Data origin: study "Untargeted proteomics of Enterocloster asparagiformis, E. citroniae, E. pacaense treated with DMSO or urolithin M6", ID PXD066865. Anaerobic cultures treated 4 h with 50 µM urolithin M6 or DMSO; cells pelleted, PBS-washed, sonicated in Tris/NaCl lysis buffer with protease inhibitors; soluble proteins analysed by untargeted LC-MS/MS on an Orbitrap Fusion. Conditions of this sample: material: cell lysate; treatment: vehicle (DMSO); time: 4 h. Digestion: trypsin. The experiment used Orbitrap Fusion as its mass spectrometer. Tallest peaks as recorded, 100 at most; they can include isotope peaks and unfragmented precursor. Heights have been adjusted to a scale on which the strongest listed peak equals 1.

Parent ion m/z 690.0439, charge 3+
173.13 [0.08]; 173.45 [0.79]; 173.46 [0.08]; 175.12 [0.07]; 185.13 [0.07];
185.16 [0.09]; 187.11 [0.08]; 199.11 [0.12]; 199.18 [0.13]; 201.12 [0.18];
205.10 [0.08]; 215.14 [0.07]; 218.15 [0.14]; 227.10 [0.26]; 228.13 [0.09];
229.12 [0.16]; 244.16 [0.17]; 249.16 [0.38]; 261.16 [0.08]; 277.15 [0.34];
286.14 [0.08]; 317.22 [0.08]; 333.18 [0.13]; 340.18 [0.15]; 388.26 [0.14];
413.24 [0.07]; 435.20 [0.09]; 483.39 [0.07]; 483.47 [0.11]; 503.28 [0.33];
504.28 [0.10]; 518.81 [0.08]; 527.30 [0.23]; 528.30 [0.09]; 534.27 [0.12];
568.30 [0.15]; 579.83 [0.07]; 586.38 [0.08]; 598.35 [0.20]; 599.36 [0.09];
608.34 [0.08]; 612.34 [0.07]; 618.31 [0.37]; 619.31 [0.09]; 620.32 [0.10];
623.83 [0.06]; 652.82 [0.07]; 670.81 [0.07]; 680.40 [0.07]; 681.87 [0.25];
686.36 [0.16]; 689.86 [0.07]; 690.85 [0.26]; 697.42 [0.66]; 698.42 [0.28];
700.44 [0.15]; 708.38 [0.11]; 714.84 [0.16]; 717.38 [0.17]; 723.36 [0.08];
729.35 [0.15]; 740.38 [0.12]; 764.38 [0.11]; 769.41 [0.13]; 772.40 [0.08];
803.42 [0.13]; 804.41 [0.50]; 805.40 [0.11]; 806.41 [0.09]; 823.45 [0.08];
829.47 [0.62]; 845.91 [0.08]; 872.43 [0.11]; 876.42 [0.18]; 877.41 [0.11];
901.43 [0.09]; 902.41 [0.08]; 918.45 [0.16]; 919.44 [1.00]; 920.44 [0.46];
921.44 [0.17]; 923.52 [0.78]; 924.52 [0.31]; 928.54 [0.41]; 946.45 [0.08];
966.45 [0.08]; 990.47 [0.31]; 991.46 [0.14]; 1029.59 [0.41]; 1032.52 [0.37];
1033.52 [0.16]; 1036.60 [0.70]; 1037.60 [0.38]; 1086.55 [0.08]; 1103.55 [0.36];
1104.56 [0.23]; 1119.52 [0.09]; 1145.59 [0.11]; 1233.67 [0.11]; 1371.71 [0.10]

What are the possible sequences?
  KIEQVVPEIIDSVDGLN[+0.9840]AK (0.99)

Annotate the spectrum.
y2-NH3 = 201.12, y2 = 218.15, internal DGL = 286.14, y3 = 333.18, internal PEI = 340.18, y5 = 503.28, y5 13C = 504.28, b9++ = 518.81, internal PEIID = 568.30, b5 = 598.35, b5 13C = 599.36, y6 = 618.31, y6 13C = 619.31, b6-NH3 = 680.40, y13++ = 686.36, b6 = 697.42, b6 13C = 698.42, y7 = 717.38, b15-NH3++ = 803.42, y8 = 804.41, y9-H2O = 901.43, y9-NH3 = 902.41, y9 = 919.44, y9 13C = 920.44, y9 13C2 = 921.44, b8 = 923.52, b8 13C = 924.52, y10 = 1032.52, y10 13C = 1033.52, b9 = 1036.60, b9 13C = 1037.60, y11 = 1145.59, y13 = 1371.71

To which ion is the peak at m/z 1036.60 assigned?
Identity of m/z 1036.60: b9 - the first 9 residues (KIEQVVPEI), charge 1+.

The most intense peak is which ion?
Ion y9 is the peak at m/z 919.44: the last 9 residues (DSVDGLNAK), charge 1+.